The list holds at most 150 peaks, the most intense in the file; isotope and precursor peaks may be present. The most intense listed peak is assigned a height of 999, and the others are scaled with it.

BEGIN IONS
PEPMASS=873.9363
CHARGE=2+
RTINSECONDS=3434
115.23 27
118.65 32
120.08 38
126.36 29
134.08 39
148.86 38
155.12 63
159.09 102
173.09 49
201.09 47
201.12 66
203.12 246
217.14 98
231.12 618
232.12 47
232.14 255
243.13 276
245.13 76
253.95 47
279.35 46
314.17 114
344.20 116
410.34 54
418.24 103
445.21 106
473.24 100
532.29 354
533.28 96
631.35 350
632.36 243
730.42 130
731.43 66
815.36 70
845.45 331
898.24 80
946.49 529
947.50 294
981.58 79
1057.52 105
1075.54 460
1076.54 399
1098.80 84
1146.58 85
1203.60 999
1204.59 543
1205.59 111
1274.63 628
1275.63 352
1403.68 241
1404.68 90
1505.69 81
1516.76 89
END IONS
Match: VMLEAGAETDVVNSVGR
Reliability: 99%
Mods: none; Molecular formula: C72H123N21O27S; Error: -2.1 ppm; Matched intensity: 81%; Backbone bonds with an ion: 13 of 16; Protein match: Ankyrin repeat and MYND domain-containing protein 2 (ANKMY2, Q8IV38); Taxon: Homo sapiens; Precursor neutral mass: 1745.858 Da; Order taken from the database: V1-M2, S14-V15, G16-R17
Matched peaks:
1203.60  y12
1274.63  y13
231.12  b2
946.49  y9
1075.54  y10
1076.54  y10 isotope
532.29  y5
1275.63  y13 isotope
631.35  y6
845.45  y8
947.50  y9 isotope
243.13  internal LE
232.14  y2
203.12  a2
632.36  y6 isotope
1403.68  y14
730.42  y7
344.20  b3
314.17  internal LEA
1057.52  y10-H2O
418.24  y4
473.24  b4
217.14  internal ML-CO
1404.68  y14 isotope
1516.76  y15
1146.58  y11
245.13  internal ML
731.43  y7 isotope
173.09  internal EA-CO
232.12  b2 isotope
201.09  internal EA

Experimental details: The sample comes from Homo sapiens. Fragmented using HCD.